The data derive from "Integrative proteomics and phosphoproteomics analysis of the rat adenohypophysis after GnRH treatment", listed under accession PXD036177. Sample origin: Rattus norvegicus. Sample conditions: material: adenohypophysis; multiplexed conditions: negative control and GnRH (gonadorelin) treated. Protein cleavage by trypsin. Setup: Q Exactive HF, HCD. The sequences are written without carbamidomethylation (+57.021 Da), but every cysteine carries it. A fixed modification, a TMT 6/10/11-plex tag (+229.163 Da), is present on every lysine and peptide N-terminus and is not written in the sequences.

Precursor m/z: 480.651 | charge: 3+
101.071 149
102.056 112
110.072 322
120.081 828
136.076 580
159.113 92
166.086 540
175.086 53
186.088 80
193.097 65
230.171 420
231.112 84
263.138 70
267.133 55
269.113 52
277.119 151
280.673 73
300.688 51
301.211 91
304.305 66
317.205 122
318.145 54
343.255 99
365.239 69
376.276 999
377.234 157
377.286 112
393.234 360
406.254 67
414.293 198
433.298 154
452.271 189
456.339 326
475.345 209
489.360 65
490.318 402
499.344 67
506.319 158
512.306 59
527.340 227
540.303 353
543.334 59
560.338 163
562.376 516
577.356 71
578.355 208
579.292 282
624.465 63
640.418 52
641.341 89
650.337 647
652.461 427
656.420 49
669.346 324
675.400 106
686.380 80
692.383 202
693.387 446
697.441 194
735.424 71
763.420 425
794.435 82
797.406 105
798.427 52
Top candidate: IIPVIGQGGK
ID confidence: 99%
Modified residues: only the fixed ones; Theoretical neutral mass: 1438.9277 Da; Taxon: Rattus norvegicus; Measured neutral mass: 1438.931 Da; Stretches of unproven order: P3-V4, G6-Q7
Interpreted peaks:
101.07 imm Q
230.17 cleaved tag
343.26 b1
376.28 y1
433.30 y2
456.34 b2
490.32 y3
624.47 a4
652.46 b4
675.40 y5